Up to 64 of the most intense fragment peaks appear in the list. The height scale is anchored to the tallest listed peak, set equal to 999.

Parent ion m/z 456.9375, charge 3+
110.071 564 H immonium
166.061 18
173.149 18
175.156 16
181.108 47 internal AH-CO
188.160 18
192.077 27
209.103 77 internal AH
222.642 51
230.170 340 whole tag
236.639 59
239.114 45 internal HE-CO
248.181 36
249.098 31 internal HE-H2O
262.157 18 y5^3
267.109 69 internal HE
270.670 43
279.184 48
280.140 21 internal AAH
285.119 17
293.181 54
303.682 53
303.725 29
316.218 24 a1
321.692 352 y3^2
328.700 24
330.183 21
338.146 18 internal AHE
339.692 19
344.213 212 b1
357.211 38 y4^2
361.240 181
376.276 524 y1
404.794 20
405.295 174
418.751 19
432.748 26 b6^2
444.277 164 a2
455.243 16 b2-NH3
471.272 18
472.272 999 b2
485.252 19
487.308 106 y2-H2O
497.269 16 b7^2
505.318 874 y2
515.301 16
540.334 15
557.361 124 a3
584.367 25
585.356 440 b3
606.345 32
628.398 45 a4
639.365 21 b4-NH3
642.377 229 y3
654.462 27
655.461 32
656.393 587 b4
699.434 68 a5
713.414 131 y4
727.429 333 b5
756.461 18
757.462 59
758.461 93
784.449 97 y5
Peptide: (+229.16)-NQIAAHEK(+229.16)
Confidence: almost certain
Formula: C54[13C]8H103N15[15N]2O17; Monoisotopic mass: 1367.7927 Da; Intensity explained: 84%; Source protein: Transport and Golgi organization protein 1 homolog (Mia3, Q8BI84); Location: 1616-1623

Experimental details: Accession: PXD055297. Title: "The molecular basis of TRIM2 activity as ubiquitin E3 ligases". The study covers Homo sapiens and Mus musculus. Sample details: method: TMT isobaric labelling, high pH reversed-phase fractionation, nanoLC-MS/MS DDA; fraction: fraction 10. The protease used was trypsin. Fragmentation = HCD.